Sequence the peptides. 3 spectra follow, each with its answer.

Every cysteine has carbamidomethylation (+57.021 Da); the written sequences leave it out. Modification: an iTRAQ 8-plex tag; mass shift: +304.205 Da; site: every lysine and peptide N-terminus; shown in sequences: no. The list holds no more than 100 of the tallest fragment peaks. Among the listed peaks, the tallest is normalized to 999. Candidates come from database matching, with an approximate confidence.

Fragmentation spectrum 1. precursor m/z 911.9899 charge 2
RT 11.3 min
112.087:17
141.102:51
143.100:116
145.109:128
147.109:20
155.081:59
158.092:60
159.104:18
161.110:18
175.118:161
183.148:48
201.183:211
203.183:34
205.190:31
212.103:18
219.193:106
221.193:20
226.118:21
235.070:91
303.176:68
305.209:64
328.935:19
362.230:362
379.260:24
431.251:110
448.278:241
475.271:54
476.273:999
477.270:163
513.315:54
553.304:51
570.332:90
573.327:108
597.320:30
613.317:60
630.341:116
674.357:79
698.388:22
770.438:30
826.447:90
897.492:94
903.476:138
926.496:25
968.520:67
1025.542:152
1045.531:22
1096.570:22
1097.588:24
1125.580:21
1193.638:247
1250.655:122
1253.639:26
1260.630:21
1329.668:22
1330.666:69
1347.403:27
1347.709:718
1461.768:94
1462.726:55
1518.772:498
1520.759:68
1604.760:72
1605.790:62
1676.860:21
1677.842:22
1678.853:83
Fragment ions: 175.12 y1 +R, 303.18 y3 +GA, 513.32 y5 +PI, 570.33 y6 +G, 698.39 y7 +Q, 826.45 y9 +GA, 897.49 y10 +A, 968.52 y11 +A, 1025.54 y12 +G, 1096.57 y13 +A, 1193.64 y14 +P, 597.32 y14++, 1250.66 y15 +G, 1347.71 y16 +P, 674.36 y16++, 1461.77 y17 +N, 362.23 b1 +G, 476.27 b2 +N, 573.33 b3 +P, 630.34 b4 +G, 926.50 b8, 1125.58 b11 +AGA, 1253.64 b12 +Q, 158.09 y1-NH3, 553.30 y6-NH3, 1330.67 y16-NH3, 613.32 b4-NH3, 448.28 a2, 1097.59 a11, 903.48 parent-NH3++, 155.08 int PG, 212.10 int NP, 226.12 int GPA, 112.09 Imm-R-NH3, 305.21 intact tag
Leading candidate: GNPGPAGAAGAQGPIGAR
ID confidence: almost certain
Chemical formula: C70[13C]7H127N26[15N]O24
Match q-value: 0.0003
Protein match: Collagen type I alpha 2 (COLlA2, E2IPR2)
Precursor neutral mass: 1821.965 Da

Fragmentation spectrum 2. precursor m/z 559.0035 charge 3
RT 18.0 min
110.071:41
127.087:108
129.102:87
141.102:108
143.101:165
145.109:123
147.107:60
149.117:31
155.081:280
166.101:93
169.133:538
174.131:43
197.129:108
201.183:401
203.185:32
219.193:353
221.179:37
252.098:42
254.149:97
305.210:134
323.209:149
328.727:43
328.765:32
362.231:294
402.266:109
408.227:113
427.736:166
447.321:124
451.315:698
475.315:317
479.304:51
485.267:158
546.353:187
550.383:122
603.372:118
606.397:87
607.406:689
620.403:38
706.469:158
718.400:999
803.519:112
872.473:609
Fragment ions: 451.32 y1 +K, 550.38 y2 +V, 607.41 y3 +G, 706.47 y4 +V, 803.52 y5 +P, 402.27 y5++, 479.30 y7++ +PG, 362.23 b1 +G, 475.32 b2 +L, 546.35 b3 +A, 603.37 b4 +G, 718.40 b5 +D, 872.47 b7 +PG, 447.32 a2, 127.09 int PG-CO, 155.08 int PG, 169.13 int PV-CO, 197.13 int PV, 254.15 int GPV, 305.21 intact tag
Leading candidate: GLAGDPGPVGVK
ID confidence: almost certain
Chemical formula: C61[13C]14H127N19[15N]2O21
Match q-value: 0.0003
Protein match: Collagen type I alpha 2 (COLlA2, E2IPR2)
Precursor neutral mass: 1673.989 Da

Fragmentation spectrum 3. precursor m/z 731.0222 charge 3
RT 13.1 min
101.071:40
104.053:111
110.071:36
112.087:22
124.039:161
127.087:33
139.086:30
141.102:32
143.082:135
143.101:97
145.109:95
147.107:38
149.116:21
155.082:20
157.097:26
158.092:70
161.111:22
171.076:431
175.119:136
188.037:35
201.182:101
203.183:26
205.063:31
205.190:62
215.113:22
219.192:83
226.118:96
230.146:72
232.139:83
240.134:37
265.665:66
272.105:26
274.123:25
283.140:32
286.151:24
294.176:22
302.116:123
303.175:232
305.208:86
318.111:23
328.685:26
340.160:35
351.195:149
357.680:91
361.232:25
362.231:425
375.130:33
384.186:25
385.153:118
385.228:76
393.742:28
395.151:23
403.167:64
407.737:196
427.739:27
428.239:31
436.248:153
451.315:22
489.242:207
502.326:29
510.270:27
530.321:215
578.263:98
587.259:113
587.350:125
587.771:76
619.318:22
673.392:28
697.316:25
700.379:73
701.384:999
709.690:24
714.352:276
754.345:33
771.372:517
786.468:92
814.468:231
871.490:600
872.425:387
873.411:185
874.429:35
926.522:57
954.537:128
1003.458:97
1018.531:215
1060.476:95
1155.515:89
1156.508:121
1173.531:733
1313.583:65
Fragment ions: 175.12 y1 +R, 232.14 y2 +G, 303.18 y3 +A, 489.24 y5 +GE, 714.35 y7 +PQ, 357.68 y7++, 771.37 y8 +G, 872.43 y9 +T, 1003.46 y10 +M, 1060.48 y11 +G, 1173.53 y12 +P(+15.99), 587.26 y12++, 362.23 b1 +G, 530.32 b3 +PA, 587.35 b4 +G, 701.38 b5 +N, 814.47 b6 +I, 871.49 b7 +G, 1018.53 b8 +M(+15.99), 158.09 y1-NH3, 215.11 y2-NH3, 286.15 y3-NH3, 697.32 y7-NH3, 754.35 y8-NH3, 1155.52 y12-H2O, 1156.51 y12-NH3, 578.26 y12-H2O++, 1313.58 y14-CH4SO, 502.33 a3, 673.39 a5, 709.69 parent-CH4SO+++, 127.09 int GP-CO, 143.08 int P(+15.99)G-CO, 155.08 int GP, 171.08 int P(+15.99)G, 205.06 int GM(+15.99), 226.12 int PQ, 283.14 int GPQ, 302.12 int P(+15.99)GM, 318.11 int GM(+15.99)P(+15.99), 340.16 int PAGN, 375.13 int GM(+15.99)P(+15.99)G, 384.19 int TGPQ, 101.07 Imm-Q, 104.05 Imm-M, 112.09 Imm-R-NH3
Leading candidate: GPAGNIGM(+15.99)P(+15.99)GMTGPQGEAGR
ID confidence: highly likely
Next best: GPAGNIGM(+15.99)PGM(+15.99)TGPQGEAGR (less likely)
Chemical formula: C82[13C]7H147N28[15N]O31S2
Protein match: Collagen type I alpha 2 (COLlA2, E2IPR2)
Precursor neutral mass: 2190.045 Da

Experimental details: The proteins underwent trypsin digestion. The measurements were made on Q Exactive.